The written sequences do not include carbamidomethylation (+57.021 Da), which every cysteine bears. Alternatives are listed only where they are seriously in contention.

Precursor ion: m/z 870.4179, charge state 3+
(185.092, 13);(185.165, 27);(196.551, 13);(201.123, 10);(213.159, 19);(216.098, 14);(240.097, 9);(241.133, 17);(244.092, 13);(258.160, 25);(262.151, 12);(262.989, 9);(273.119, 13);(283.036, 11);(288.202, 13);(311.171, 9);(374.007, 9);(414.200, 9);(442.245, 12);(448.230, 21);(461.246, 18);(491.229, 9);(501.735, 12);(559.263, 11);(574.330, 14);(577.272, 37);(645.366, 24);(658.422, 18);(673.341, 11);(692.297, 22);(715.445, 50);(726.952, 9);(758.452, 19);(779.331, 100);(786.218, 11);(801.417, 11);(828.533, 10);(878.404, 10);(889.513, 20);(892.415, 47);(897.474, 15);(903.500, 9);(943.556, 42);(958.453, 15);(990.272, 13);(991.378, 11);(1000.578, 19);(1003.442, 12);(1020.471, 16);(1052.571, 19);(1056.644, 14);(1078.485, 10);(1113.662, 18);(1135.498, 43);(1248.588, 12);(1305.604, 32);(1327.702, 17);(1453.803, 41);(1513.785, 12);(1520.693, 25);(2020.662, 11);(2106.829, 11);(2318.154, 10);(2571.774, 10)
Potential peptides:
1. LVTTEEMTAISQGLDQISDEWSR (near certain)
Molecular formula: C110H177N29O42S | Calculated mass: 2608.2327 Da | Mass error: -0.3 ppm | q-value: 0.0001 | From protein: Argininosuccinate lyase (ASL, A0A671W5Y1) | Residues: 119-141 | Organism: Sparus aurata | Measured neutral mass: 2608.232 Da
Fragment ions: 185.165 = a2; 201.123 = int(VT); 213.159 = b2; 216.098 = int(SQ); 244.092 = int(DQ); 262.151 = y2; 273.119 = int(SQG); 414.200 = int(QGLD); 448.230 = y3; 501.735 = y8-H2O^2+; 559.263 = y4-H2O; 577.272 = y4; 673.341 = b6; 692.297 = y5; 779.331 = y6; 892.415 = y7; 958.453 = b9-H2O; 1003.442 = y8-NH3; 1020.471 = y8; 1135.498 = y9; 1248.588 = y10; 1305.604 = y11; 1520.693 = y13

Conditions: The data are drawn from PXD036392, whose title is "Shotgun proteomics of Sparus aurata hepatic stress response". Material from Sparus aurata was analysed. Conditions of this sample: material: liver; trial: net handling; time: 45 days. The digest was prepared with trypsin. Instrument = Q Exactive.